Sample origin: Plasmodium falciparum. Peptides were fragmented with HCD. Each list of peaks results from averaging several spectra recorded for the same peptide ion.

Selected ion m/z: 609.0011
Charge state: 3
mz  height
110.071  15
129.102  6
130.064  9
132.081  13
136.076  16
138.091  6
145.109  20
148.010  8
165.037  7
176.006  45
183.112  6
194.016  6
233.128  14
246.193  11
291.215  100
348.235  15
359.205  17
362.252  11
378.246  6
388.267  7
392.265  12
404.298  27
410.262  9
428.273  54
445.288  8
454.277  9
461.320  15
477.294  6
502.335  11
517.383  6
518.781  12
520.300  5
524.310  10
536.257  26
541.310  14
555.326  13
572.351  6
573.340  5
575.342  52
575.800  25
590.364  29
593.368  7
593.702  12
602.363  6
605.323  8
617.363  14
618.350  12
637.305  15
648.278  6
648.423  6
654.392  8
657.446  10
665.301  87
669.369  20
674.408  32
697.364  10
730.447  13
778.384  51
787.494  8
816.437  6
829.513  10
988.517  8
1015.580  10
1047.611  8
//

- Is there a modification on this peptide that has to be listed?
  Yes. To report: an iTRAQ 4-plex tag on the N-terminus and an iTRAQ 4-plex tag on K12.

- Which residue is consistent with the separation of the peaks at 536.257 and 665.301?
  The difference is 129.044, which corresponds to glutamate (E), residue mass 129.043.

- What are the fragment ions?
  291.215 (y1) | 428.273 (y2) | 575.342 (y3) | 674.408 (y4) | 787.494 (y5) | 1047.611 (y7) | 524.310 (y7 2+) | 536.257 (b3) | 665.301 (b4) | 778.384 (b5) | 410.262 (y2-H2O) | 648.278 (b4-NH3) | 637.305 (a4) | 110.071 (immonium H) | 136.076 (immonium Y) | 145.109 (tag ion)

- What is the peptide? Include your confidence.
  - [+144.1021]-YNNEIPYIVFHK[+144.1021] 0.99

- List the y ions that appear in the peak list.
  y1, y2, y3, y4, y5 and y7.

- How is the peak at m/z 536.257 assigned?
  m/z 536.257 is assigned as b3, that is, the first 3 residues (YNN), charge 1+.